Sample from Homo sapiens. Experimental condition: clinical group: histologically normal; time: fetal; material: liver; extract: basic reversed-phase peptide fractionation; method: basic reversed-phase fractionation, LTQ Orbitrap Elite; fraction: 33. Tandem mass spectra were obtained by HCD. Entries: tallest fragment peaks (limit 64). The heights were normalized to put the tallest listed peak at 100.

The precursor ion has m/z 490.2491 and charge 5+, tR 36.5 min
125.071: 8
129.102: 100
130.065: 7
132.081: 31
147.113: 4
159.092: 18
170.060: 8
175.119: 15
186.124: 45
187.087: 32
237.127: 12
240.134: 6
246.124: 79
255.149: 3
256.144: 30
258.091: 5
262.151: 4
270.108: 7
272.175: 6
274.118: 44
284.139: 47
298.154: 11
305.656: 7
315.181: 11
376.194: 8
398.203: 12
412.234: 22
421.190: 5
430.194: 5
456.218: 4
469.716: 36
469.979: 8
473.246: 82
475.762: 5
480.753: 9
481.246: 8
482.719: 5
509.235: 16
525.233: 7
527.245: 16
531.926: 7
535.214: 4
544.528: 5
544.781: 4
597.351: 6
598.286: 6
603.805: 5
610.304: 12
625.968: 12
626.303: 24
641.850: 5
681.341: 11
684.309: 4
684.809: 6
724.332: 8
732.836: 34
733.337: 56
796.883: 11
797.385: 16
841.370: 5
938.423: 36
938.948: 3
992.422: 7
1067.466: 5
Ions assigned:
175.119  y1 +R
262.151  y2 +S
376.194  y3 +N
473.246  y4 +P
237.127  y4 2+
610.304  y5 +H
305.656  y5 2+
681.341  y6 +A
841.370  y7 +C(+57.02)
421.190  y7 2+
938.423  y8 +P
469.716  y8 2+
1067.466  y9 +E
598.286  y10 2+ +K
684.309  y12 2+ +GD
732.836  y13 2+ +P
796.883  y14 2+ +K
625.968  y16 3+ +PW
274.118  b2 +SW
456.218  y4-NH3
525.233  y9-H2O 2+
246.124  a2
186.124  internal GK
256.144  internal PW-CO
258.091  internal PC(+57.02)
270.108  internal PGD
284.139  internal PW
315.181  internal WK
398.203  internal KPGD
412.234  internal KPW
430.194  internal GDKE
527.245  internal PGDKE
159.092  immonium W
626.303  y16 3+ M+1
684.809  y12 2+ M+1
733.337  y13 2+ M+1
797.385  y14 2+ M+1
Matches: {"SWLGKPWKPGDKEPC(+57.02)AHPNSR": 0.99}
Modifications: carbamidomethylation on C15
Intensity explained: 70%
Bond coverage: 15 of 20
Source protein: Phosphoenolpyruvate carboxykinase [GTP], mitochondrial (PCK2, Q16822)
Protein's organism: Homo sapiens
Neutral mass: 2446.209 Da
Order not shown by the fragments: S1-W2, L3-K5, P6-W7, G10-D11